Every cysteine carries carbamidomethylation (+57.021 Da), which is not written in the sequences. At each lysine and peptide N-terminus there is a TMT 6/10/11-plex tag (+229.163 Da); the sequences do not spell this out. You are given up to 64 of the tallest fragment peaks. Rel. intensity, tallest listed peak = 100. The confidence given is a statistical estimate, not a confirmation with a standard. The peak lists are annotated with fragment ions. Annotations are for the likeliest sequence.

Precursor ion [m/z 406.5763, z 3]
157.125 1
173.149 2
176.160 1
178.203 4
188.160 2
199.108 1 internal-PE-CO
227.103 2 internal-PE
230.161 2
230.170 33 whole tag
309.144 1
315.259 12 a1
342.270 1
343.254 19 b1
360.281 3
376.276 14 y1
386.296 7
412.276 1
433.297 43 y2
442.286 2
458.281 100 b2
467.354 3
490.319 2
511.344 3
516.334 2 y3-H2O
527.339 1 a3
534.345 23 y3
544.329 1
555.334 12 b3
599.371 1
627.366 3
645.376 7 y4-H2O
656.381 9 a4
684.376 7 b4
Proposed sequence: LDPETGK (confidence 99%)
Molecular formula: C48[13C]8H94N10[15N]2O17
Calculated monoisotopic mass: 1216.7069 Da
Error: +0.1 ppm
Bond coverage: 6 of 6

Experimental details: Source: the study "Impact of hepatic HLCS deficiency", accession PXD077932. Sample species: Mus musculus. Experimental condition: run type: fraction series; material: liver; genotype: Hlcs floxed; time: 24 h fasted; tmt mix: eGFP-injected control and iCre-injected Hlcs liver knockout; fraction: 14. The sample was digested using trypsin. Fragmentation: HCD; instrument: Orbitrap Fusion Lumos.